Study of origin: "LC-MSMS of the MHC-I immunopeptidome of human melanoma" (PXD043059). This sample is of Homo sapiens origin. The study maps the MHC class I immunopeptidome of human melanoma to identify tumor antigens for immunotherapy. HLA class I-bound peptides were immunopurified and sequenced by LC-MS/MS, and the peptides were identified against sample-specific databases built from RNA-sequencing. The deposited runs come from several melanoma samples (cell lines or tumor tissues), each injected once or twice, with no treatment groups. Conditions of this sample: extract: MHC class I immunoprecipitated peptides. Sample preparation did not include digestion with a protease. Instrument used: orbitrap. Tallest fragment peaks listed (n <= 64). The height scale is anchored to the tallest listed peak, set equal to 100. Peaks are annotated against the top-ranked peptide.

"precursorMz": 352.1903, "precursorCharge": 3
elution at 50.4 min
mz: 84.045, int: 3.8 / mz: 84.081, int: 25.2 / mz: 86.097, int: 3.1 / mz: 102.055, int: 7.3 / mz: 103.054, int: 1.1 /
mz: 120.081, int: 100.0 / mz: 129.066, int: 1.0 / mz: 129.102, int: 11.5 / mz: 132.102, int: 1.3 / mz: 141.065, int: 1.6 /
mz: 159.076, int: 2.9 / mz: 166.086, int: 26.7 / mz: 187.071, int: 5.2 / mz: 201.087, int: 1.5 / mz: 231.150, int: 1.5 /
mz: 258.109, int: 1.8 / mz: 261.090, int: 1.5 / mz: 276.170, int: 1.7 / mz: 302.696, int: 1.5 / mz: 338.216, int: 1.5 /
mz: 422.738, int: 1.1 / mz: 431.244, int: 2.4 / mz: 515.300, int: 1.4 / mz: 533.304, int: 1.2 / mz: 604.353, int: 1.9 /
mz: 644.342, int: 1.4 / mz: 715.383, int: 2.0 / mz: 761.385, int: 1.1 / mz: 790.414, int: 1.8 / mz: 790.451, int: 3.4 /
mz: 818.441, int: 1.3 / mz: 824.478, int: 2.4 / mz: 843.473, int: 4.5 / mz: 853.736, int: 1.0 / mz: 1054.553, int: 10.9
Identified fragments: 166.086 y1 +F; 276.170 b2 +KF; 533.304 b4 +KE; 818.441 b7 +VGE; 761.385 y7-H2O; 515.300 b4-H2O; 790.451 a7; 1054.553 precursor; 159.076 int GE-CO; 187.071 int GE; 201.087 int EA; 258.109 int GEA; 84.045 imm. E-H2O; 84.081 imm. K-NH3; 102.055 imm. E; 120.081 imm. F
Best hit: KFKEVGEAF
Assignment confidence: confident, 99%
Other possibilities: n/a
Error: -0.4 ppm
Explained intensity: 82%
Bond coverage: 4 of 8
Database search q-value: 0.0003
Protein match: DnaJ homolog subfamily C member 7 (DNAJC7, Q99615)
Location: 427-435
Order not shown by the fragments: K1-F2, K3-E4, V5-E7